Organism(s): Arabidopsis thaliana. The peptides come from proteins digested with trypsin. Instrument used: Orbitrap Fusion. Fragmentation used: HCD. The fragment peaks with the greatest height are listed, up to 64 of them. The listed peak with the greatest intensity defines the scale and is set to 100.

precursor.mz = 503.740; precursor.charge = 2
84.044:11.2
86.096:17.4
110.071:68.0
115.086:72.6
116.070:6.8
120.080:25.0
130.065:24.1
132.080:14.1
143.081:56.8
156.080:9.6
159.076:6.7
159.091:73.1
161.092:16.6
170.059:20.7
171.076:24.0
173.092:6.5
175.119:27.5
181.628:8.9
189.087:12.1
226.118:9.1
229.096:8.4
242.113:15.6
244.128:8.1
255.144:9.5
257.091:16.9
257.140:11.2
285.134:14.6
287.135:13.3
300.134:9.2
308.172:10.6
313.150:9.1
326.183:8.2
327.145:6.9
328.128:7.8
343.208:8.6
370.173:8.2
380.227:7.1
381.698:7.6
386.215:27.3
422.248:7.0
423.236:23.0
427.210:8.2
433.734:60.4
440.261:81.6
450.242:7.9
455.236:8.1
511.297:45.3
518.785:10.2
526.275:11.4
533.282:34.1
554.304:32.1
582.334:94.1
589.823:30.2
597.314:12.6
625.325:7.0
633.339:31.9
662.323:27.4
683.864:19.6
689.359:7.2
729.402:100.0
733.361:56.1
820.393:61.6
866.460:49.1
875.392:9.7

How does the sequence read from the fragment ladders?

The precursor appears at m/z 503.740 with charge 2+; its neutral mass is 1005.465 Da.

Series: y; read from: C-terminus; start: water plus a proton (19.018):
y1 175.119: +156.101 = R
y? 386.215: +211.096 = possibly N + P
y? 533.282: +147.067 = F
y? 662.323: +129.041 = E
y? 733.361: +71.038 = A
y? 820.393: +87.032 = S
The gap from the last y ion to the whole peptide (MH+) is 186.08, which corresponds to W

From these steps alone: WSAEF[211.096]R.

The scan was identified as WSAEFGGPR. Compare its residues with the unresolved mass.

211.096 Da is GGP, whose residues add up to 211.096.
Its calculated mass is 1005.467 Da, and the precursor gives 1005.465.

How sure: 0.99
Matched peaks:
84.044 → immonium E-18
120.080 → immonium F
159.091 → immonium W
175.119 → y1
255.144 → y2-17
327.145 → b3-18
386.215 → y4
533.282 → y5
662.323 → y6
733.361 → y7
820.393 → y8